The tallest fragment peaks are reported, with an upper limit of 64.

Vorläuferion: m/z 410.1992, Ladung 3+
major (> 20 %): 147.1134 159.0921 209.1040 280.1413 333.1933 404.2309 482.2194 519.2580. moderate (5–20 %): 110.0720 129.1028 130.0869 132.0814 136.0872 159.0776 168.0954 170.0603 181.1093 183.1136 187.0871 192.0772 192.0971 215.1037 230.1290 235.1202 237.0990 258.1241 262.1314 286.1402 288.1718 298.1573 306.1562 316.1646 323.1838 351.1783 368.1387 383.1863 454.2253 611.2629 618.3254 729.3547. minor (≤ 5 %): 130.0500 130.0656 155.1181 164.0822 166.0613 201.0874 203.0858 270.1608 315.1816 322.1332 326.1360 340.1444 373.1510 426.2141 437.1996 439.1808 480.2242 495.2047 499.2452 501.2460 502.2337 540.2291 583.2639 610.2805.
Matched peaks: 280.14 b3, 159.09 imm W, 209.10 b2, 519.26 y4, 482.22 b5, 404.23 y3, 333.19 y2, 147.11 y1, 611.26 b6, 618.33 y5, 110.07 imm H, 130.09 y1-17, 262.13 b3-18, 454.23 a5, 129.10 y1-18, 181.11 a2, 316.16 y2-17, 215.10 int(VD), 258.12 int(AW), 230.13 int(AW-28), 286.14 int(VDA), 729.35 y6-18, 502.23 y4-17, 501.25 y4-18, 583.26 a6, 340.14 int(HAM), 373.15 int(DAW), 203.09 int(AM), 201.09 int(AQ(deam)), 315.18 y2-18
Putative peptide: AHAMAQ(deam)VDAWK - very strong, 98%
Modified residues: deamidation on Q6 | Calculated mass: 1227.5706 Da | Explained intensity: 74% | Observed mass: 1227.576 Da | Residues whose order the peaks leave open: A1-H2, M4-A5

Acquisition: The sample is from Homo sapiens. The peptides come from proteins digested with trypsin. The experiment used HCD for fragmentation.